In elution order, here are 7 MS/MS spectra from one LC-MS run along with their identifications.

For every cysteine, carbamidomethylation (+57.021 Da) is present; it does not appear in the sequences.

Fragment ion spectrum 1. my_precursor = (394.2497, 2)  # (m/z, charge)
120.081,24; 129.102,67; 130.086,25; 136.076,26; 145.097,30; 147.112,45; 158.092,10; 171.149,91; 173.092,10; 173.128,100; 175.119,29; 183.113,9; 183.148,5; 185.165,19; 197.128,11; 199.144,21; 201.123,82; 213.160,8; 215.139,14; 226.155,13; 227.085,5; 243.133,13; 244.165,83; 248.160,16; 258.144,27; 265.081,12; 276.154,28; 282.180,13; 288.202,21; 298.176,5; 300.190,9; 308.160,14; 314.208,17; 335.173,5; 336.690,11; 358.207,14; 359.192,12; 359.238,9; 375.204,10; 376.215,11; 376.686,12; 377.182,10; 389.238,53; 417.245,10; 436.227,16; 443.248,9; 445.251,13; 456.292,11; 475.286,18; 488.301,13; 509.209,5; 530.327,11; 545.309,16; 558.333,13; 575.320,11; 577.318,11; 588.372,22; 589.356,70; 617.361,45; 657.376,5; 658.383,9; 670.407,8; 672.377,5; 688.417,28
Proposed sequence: VVTVLEK
Confidence: near certain
Formula: C36H66N8O11 | Matched intensity: 37% | Species: Homo sapiens | Residues whose order the peaks leave open: none
Peaks accounted for:
120.081,24 [n/a]; 129.102,67 [y_1-H2O+]; 130.086,25 [y_1-NH3+]; 136.076,26 [n/a]; 145.097,30 [n/a]; 147.112,45 [y_1+]; 158.092,10 [n/a]; 171.149,91 [a_2+]; 173.092,10 [n/a]; 173.128,100 [n/a]; 175.119,29 [n/a]; 183.113,9 [n/a]; 183.148,5 [n/a]; 185.165,19 [n/a]; 197.128,11 [n/a]; 199.144,21 [b_2+]; 201.123,82 [n/a]; 213.160,8 [n/a]; 215.139,14 [n/a]; 226.155,13 [n/a]; 227.085,5 [n/a]; 243.133,13 [n/a]; 244.165,83 [n/a]; 248.160,16 [n/a]; 258.144,27 [y_2-H2O+]; 265.081,12 [n/a]; 276.154,28 [y_2+]; 282.180,13 [b_3-H2O+]; 288.202,21 [n/a]; 298.176,5 [n/a]; 300.190,9 [b_3+]; 308.160,14 [n/a]; 314.208,17 [int. TVL]; 335.173,5 [n/a]; 336.690,11 [n/a]; 358.207,14 [n/a]; 359.192,12 [n/a]; 359.238,9 [n/a]; 375.204,10 [n/a]; 376.215,11 [n/a]; 376.686,12 [n/a]; 377.182,10 [n/a]; 389.238,53 [y_3+]; 417.245,10 [n/a]; 436.227,16 [n/a]; 443.248,9 [int. TVLE]; 445.251,13 [n/a]; 456.292,11 [n/a]; 475.286,18 [n/a]; 488.301,13 [y_4+]; 509.209,5 [n/a]; 530.327,11 [n/a]; 545.309,16 [n/a]; 558.333,13 [n/a]; 575.320,11 [n/a]; 577.318,11 [n/a]; 588.372,22 [n/a]; 589.356,70 [y_5+]; 617.361,45 [n/a]; 657.376,5 [n/a]; 658.383,9 [n/a]; 670.407,8 [y_6-H2O+]; 672.377,5 [n/a]; 688.417,28 [y_6+]

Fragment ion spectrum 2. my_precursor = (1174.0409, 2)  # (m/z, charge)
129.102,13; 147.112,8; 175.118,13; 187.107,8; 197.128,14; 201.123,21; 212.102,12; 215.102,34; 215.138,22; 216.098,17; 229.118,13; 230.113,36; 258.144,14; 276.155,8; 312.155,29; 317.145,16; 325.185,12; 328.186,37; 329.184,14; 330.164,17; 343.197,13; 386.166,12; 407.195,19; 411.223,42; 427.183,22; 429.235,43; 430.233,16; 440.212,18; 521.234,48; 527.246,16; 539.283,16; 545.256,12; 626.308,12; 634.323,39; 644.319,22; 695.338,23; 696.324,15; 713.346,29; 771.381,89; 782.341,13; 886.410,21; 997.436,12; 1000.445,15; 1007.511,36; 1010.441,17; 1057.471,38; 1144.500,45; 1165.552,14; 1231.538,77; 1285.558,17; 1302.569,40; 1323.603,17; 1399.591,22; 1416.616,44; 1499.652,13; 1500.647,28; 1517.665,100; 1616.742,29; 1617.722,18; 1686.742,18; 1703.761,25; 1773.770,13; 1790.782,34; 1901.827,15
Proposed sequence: VDLTQSSVTNASSGNDHLNMEK
Confidence: near certain
Formula: C94H155N29O39S | Matched intensity: 83% | Species: Homo sapiens | Residues whose order the peaks leave open: V1-D2
Peaks accounted for:
129.102,13 [y_1-H2O+]; 147.112,8 [y_1+]; 175.118,13 [n/a]; 187.107,8 [a_2+]; 197.128,14 [int. LT-H2O]; 201.123,21 [int. VT]; 212.102,12 [int. TQ-H2O]; 215.102,34 [b_2+]; 215.138,22 [int. LT]; 216.098,17 [int. QS]; 229.118,13 [int. DL]; 230.113,36 [int. TQ]; 258.144,14 [y_2-H2O+]; 276.155,8 [y_2+]; 312.155,29 [int. DLT-H2O]; 317.145,16 [int. TQS]; 325.185,12 [int. LTQ-H2O]; 328.186,37 [b_3+]; 329.184,14 [n/a]; 330.164,17 [int. DLT]; 343.197,13 [int. LTQ]; 386.166,12 [n/a]; 407.195,19 [y_3+]; 411.223,42 [b_4-H2O+]; 427.183,22 [n/a]; 429.235,43 [b_4+]; 430.233,16 [n/a]; 440.212,18 [n/a]; 521.234,48 [y_4+]; 527.246,16 [n/a]; 539.283,16 [b_5-H2O+]; 545.256,12 [n/a]; 626.308,12 [b_6-H2O+]; 634.323,39 [y_5+]; 644.319,22 [b_6+]; 695.338,23 [n/a]; 696.324,15 [n/a]; 713.346,29 [b_7-H2O+]; 771.381,89 [y_6+]; 782.341,13 [n/a]; 886.410,21 [y_7+]; 997.436,12 [n/a]; 1000.445,15 [y_8+]; 1007.511,36 [n/a]; 1010.441,17 [y_19++]; 1057.471,38 [y_9+]; 1144.500,45 [y_10+]; 1165.552,14 [n/a]; 1231.538,77 [y_11+]; 1285.558,17 [y_12-NH3+]; 1302.569,40 [y_12+]; 1323.603,17 [n/a]; 1399.591,22 [y_13-NH3+]; 1416.616,44 [y_13+]; 1499.652,13 [y_14-H2O+]; 1500.647,28 [y_14-NH3+]; 1517.665,100 [y_14+]; 1616.742,29 [y_15+]; 1617.722,18 [n/a]; 1686.742,18 [y_16-NH3+]; 1703.761,25 [y_16+]; 1773.770,13 [y_17-NH3+]; 1790.782,34 [y_17+]; 1901.827,15 [y_18-NH3+]

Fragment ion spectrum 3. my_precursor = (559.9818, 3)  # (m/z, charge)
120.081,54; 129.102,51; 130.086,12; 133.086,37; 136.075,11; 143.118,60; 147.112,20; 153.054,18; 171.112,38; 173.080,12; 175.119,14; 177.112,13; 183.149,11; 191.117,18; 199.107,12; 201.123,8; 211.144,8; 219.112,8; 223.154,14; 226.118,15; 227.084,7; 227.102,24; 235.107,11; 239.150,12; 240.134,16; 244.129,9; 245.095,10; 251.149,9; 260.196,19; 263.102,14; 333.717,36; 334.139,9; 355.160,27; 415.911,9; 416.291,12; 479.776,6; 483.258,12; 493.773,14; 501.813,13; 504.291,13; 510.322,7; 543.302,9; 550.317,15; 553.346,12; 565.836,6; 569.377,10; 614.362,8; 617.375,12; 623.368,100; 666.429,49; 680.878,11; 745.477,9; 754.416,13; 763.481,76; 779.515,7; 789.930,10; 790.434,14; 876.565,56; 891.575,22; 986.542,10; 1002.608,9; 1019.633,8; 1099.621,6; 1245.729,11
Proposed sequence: VAFDPEQKPLHGVLK
Confidence: near certain
Formula: C78H124N20O21 | Matched intensity: 70% | Species: Homo sapiens | Residues whose order the peaks leave open: P5-E6, H11-V13
Peaks accounted for:
120.081,54 [imm(F)]; 129.102,51 [y_1-H2O+]; 130.086,12 [y_1-NH3+]; 133.086,37 [n/a]; 136.075,11 [n/a]; 143.118,60 [a_2+]; 147.112,20 [y_1+]; 153.054,18 [n/a]; 171.112,38 [b_2+]; 173.080,12 [n/a]; 175.119,14 [n/a]; 177.112,13 [n/a]; 183.149,11 [int. PL-CO]; 191.117,18 [int. AF-CO]; 199.107,12 [int. PE-CO]; 201.123,8 [n/a]; 211.144,8 [int. PL]; 219.112,8 [int. AF]; 223.154,14 [int. LH-CO]; 226.118,15 [n/a]; 227.084,7 [n/a]; 227.102,24 [int. PE]; 235.107,11 [int. FD-CO]; 239.150,12 [n/a]; 240.134,16 [n/a]; 244.129,9 [n/a]; 245.095,10 [n/a]; 251.149,9 [int. LH]; 260.196,19 [y_2+]; 263.102,14 [int. FD]; 333.717,36 [y_6++]; 334.139,9 [int. AFD]; 355.160,27 [int. PEQ]; 415.911,9 [n/a]; 416.291,12 [n/a]; 479.776,6 [n/a]; 483.258,12 [int. PEQK]; 493.773,14 [n/a]; 501.813,13 [n/a]; 504.291,13 [int. PLHGV]; 510.322,7 [y_9++]; 543.302,9 [n/a]; 550.317,15 [n/a]; 553.346,12 [y_5+]; 565.836,6 [y_10-H2O++]; 569.377,10 [n/a]; 614.362,8 [y_11-H2O++]; 617.375,12 [int. PLHGVL]; 623.368,100 [y_11++]; 666.429,49 [y_6+]; 680.878,11 [y_12++]; 745.477,9 [n/a]; 754.416,13 [y_13++]; 763.481,76 [y_7+]; 779.515,7 [n/a]; 789.930,10 [y_14++]; 790.434,14 [y_14++ isotope]; 876.565,56 [n/a]; 891.575,22 [y_8+]; 986.542,10 [n/a]; 1002.608,9 [y_9-NH3+]; 1019.633,8 [y_9+]; 1099.621,6 [n/a]; 1245.729,11 [y_11+]

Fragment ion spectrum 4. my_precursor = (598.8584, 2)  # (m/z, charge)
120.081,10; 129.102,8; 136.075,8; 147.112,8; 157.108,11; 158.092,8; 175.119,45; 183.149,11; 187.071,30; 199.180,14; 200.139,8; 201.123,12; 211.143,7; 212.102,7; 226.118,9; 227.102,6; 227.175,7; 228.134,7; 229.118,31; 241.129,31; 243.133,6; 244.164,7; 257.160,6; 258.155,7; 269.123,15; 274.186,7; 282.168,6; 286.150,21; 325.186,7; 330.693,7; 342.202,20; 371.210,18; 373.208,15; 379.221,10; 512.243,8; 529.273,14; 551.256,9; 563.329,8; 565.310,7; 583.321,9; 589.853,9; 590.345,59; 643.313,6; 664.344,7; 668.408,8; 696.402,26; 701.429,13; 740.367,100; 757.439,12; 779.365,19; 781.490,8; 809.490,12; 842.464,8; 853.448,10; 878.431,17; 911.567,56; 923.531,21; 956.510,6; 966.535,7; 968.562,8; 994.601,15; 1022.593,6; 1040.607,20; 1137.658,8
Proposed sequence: REPLSLINVR
Confidence: near certain
Formula: C52H93N17O15 | Matched intensity: 41% | Species: Homo sapiens | Residues whose order the peaks leave open: P3-L4
Peaks accounted for:
120.081,10 [n/a]; 129.102,8 [n/a]; 136.075,8 [n/a]; 147.112,8 [n/a]; 157.108,11 [y_1-H2O+]; 158.092,8 [y_1-NH3+]; 175.119,45 [y_1+]; 183.149,11 [n/a]; 187.071,30 [n/a]; 199.180,14 [n/a]; 200.139,8 [n/a]; 201.123,12 [n/a]; 211.143,7 [n/a]; 212.102,7 [n/a]; 226.118,9 [n/a]; 227.102,6 [n/a]; 227.175,7 [n/a]; 228.134,7 [n/a]; 229.118,31 [n/a]; 241.129,31 [n/a]; 243.133,6 [n/a]; 244.164,7 [n/a]; 257.160,6 [y_2-NH3+]; 258.155,7 [a_2+]; 269.123,15 [b_2-NH3+]; 274.186,7 [y_2+]; 282.168,6 [n/a]; 286.150,21 [b_2+]; 325.186,7 [n/a]; 330.693,7 [n/a]; 342.202,20 [n/a]; 371.210,18 [n/a]; 373.208,15 [n/a]; 379.221,10 [n/a]; 512.243,8 [n/a]; 529.273,14 [n/a]; 551.256,9 [n/a]; 563.329,8 [n/a]; 565.310,7 [b_5-H2O+]; 583.321,9 [b_5+]; 589.853,9 [prec-H2O++]; 590.345,59 [prec-NH3++]; 643.313,6 [n/a]; 664.344,7 [n/a]; 668.408,8 [a_6+]; 696.402,26 [b_6+]; 701.429,13 [y_6+]; 740.367,100 [n/a]; 757.439,12 [n/a]; 779.365,19 [n/a]; 781.490,8 [a_7+]; 809.490,12 [b_7+]; 842.464,8 [n/a]; 853.448,10 [n/a]; 878.431,17 [n/a]; 911.567,56 [y_8+]; 923.531,21 [b_8+]; 956.510,6 [n/a]; 966.535,7 [n/a]; 968.562,8 [n/a]; 994.601,15 [a_9+]; 1022.593,6 [b_9+]; 1040.607,20 [y_9+]; 1137.658,8 [n/a]

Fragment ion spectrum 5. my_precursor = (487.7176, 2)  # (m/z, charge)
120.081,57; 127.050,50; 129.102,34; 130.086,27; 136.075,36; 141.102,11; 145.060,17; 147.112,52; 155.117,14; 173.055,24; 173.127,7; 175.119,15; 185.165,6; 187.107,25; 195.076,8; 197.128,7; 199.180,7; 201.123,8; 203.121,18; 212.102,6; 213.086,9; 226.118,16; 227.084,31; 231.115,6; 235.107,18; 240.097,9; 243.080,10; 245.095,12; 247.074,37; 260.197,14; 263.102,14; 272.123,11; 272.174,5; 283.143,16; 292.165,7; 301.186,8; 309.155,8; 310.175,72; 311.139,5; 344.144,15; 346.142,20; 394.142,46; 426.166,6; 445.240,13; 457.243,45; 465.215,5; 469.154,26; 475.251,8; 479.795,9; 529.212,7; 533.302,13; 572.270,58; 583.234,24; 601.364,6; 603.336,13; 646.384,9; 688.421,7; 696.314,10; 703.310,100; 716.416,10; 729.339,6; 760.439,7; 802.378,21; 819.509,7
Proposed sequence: GDVMDFYK
Confidence: near certain
Formula: C44H63N9O14S | Matched intensity: 61% | Species: Homo sapiens | Residues whose order the peaks leave open: G1-D2
Peaks accounted for:
120.081,57 [imm(F)]; 127.050,50 [n/a]; 129.102,34 [y_1-H2O+]; 130.086,27 [y_1-NH3+]; 136.075,36 [imm(Y)]; 141.102,11 [n/a]; 145.060,17 [a_2+]; 147.112,52 [y_1+]; 155.117,14 [n/a]; 173.055,24 [b_2+]; 173.127,7 [n/a]; 175.119,15 [n/a]; 185.165,6 [n/a]; 187.107,25 [n/a]; 195.076,8 [n/a]; 197.128,7 [n/a]; 199.180,7 [n/a]; 201.123,8 [n/a]; 203.121,18 [int. VM-CO]; 212.102,6 [n/a]; 213.086,9 [n/a]; 226.118,16 [n/a]; 227.084,31 [n/a]; 231.115,6 [int. VM]; 235.107,18 [int. DF-CO]; 240.097,9 [n/a]; 243.080,10 [n/a]; 245.095,12 [n/a]; 247.074,37 [int. MD]; 260.197,14 [n/a]; 263.102,14 [int. DF]; 272.123,11 [b_3+]; 272.174,5 [n/a]; 283.143,16 [int. FY-CO]; 292.165,7 [y_2-H2O+]; 301.186,8 [n/a]; 309.155,8 [n/a]; 310.175,72 [y_2+]; 311.139,5 [int. FY]; 344.144,15 [n/a]; 346.142,20 [int. DVM]; 394.142,46 [int. MDF]; 426.166,6 [int. DFY]; 445.240,13 [n/a]; 457.243,45 [y_3+]; 465.215,5 [n/a]; 469.154,26 [n/a]; 475.251,8 [n/a]; 479.795,9 [n/a]; 529.212,7 [n/a]; 533.302,13 [n/a]; 572.270,58 [y_4+]; 583.234,24 [n/a]; 601.364,6 [n/a]; 603.336,13 [n/a]; 646.384,9 [n/a]; 688.421,7 [n/a]; 696.314,10 [n/a]; 703.310,100 [y_5+]; 716.416,10 [n/a]; 729.339,6 [n/a]; 760.439,7 [n/a]; 802.378,21 [y_6+]; 819.509,7 [n/a]

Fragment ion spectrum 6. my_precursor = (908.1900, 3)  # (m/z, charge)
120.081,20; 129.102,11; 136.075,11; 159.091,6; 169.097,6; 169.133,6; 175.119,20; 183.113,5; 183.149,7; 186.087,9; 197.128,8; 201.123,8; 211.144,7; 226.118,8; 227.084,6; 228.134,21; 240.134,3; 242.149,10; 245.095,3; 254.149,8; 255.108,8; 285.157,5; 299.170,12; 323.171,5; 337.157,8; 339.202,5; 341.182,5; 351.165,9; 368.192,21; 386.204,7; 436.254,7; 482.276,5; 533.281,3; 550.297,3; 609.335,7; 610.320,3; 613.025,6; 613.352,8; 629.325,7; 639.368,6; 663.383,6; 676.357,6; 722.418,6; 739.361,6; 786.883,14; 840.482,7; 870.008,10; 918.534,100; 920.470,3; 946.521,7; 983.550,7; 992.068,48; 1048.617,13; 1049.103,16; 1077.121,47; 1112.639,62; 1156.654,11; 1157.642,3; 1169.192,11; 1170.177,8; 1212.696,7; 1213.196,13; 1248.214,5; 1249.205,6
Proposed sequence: LNASIAGLFPPQINIPLPPRPNLNR
Confidence: near certain
Formula: C125H204N36O32 | Matched intensity: 73% | Species: Homo sapiens | Residues whose order the peaks leave open: L1-N2, P11-L17, P18-N24
Peaks accounted for:
120.081,20 [imm(F)]; 129.102,11 [n/a]; 136.075,11 [n/a]; 159.091,6 [n/a]; 169.097,6 [n/a]; 169.133,6 [n/a]; 175.119,20 [y_1+]; 183.113,5 [int. SI-H2O]; 183.149,7 [int. IP-CO]; 186.087,9 [int. NA]; 197.128,8 [n/a]; 201.123,8 [int. SI]; 211.144,7 [int. IP]; 226.118,8 [int. PQ]; 227.084,6 [n/a]; 228.134,21 [b_2+]; 240.134,3 [n/a]; 242.149,10 [int. QI]; 245.095,3 [n/a]; 254.149,8 [n/a]; 255.108,8 [n/a]; 285.157,5 [n/a]; 299.170,12 [b_3+]; 323.171,5 [int. PPQ]; 337.157,8 [n/a]; 339.202,5 [int. PQI]; 341.182,5 [n/a]; 351.165,9 [n/a]; 368.192,21 [b_4-H2O+]; 386.204,7 [b_4+]; 436.254,7 [int. PPQI]; 482.276,5 [y_8++]; 533.281,3 [n/a]; 550.297,3 [int. PPQIN]; 609.335,7 [b_7-H2O+]; 610.320,3 [b_7-NH3+]; 613.025,6 [n/a]; 613.352,8 [n/a]; 629.325,7 [n/a]; 639.368,6 [n/a]; 663.383,6 [int. PPQINI]; 676.357,6 [n/a]; 722.418,6 [b_8-H2O+]; 739.361,6 [n/a]; 786.883,14 [n/a]; 840.482,7 [n/a]; 870.008,10 [y_15++]; 918.534,100 [y_16++]; 920.470,3 [n/a]; 946.521,7 [y_8-NH3+]; 983.550,7 [y_17-NH3++]; 992.068,48 [y_17++]; 1048.617,13 [y_18++]; 1049.103,16 [n/a]; 1077.121,47 [y_19++]; 1112.639,62 [y_20++]; 1156.654,11 [y_10-NH3+]; 1157.642,3 [n/a]; 1169.192,11 [y_21++]; 1170.177,8 [n/a]; 1212.696,7 [y_22++]; 1213.196,13 [y_22++ isotope]; 1248.214,5 [y_23++]; 1249.205,6 [n/a]

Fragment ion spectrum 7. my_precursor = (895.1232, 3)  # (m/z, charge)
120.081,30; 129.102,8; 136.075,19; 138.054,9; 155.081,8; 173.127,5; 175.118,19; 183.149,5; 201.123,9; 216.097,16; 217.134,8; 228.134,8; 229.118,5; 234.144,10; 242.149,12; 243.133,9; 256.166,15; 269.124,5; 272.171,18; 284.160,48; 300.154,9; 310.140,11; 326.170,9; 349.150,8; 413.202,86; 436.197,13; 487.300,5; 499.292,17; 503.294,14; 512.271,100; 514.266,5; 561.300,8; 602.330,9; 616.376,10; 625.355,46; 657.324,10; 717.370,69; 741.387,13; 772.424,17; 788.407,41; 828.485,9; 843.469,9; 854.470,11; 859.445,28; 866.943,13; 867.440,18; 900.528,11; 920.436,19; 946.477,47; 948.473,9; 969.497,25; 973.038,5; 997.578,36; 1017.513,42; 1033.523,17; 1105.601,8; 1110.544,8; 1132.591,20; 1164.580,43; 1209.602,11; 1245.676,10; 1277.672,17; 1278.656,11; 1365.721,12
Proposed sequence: ELIQDADIIFCPYNYLLDAQIR
Confidence: very likely
Formula: C122H187N29O37S | Matched intensity: 15% | Species: Homo sapiens | Residues whose order the peaks leave open: Q4-C11, P12-Y13, N14-Y15, A19-I21
Peaks accounted for:
120.081,30 [imm(F)]; 129.102,8 [n/a]; 136.075,19 [imm(Y)]; 138.054,9 [n/a]; 155.081,8 [n/a]; 173.127,5 [n/a]; 175.118,19 [y_1+]; 183.149,5 [n/a]; 201.123,9 [n/a]; 216.097,16 [n/a]; 217.134,8 [n/a]; 228.134,8 [n/a]; 229.118,5 [n/a]; 234.144,10 [n/a]; 242.149,12 [n/a]; 243.133,9 [b_2+]; 256.166,15 [n/a]; 269.124,5 [n/a]; 272.171,18 [n/a]; 284.160,48 [n/a]; 300.154,9 [n/a]; 310.140,11 [n/a]; 326.170,9 [n/a]; 349.150,8 [n/a]; 413.202,86 [n/a]; 436.197,13 [n/a]; 487.300,5 [y_4+]; 499.292,17 [n/a]; 503.294,14 [n/a]; 512.271,100 [n/a]; 514.266,5 [n/a]; 561.300,8 [n/a]; 602.330,9 [y_5+]; 616.376,10 [n/a]; 625.355,46 [n/a]; 657.324,10 [n/a]; 717.370,69 [n/a]; 741.387,13 [n/a]; 772.424,17 [n/a]; 788.407,41 [n/a]; 828.485,9 [y_7+]; 843.469,9 [n/a]; 854.470,11 [n/a]; 859.445,28 [n/a]; 866.943,13 [n/a]; 867.440,18 [n/a]; 900.528,11 [n/a]; 920.436,19 [n/a]; 946.477,47 [n/a]; 948.473,9 [n/a]; 969.497,25 [n/a]; 973.038,5 [n/a]; 997.578,36 [n/a]; 1017.513,42 [n/a]; 1033.523,17 [n/a]; 1105.601,8 [y_9+]; 1110.544,8 [n/a]; 1132.591,20 [n/a]; 1164.580,43 [y_19++]; 1209.602,11 [n/a]; 1245.676,10 [n/a]; 1277.672,17 [y_21++]; 1278.656,11 [n/a]; 1365.721,12 [y_11+]

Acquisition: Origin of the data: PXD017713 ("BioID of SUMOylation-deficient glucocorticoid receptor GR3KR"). Sample organism: Homo sapiens. The protease here was trypsin. The mass spectrometer used was LTQ Orbitrap Elite, with HCD as the fragmentation method.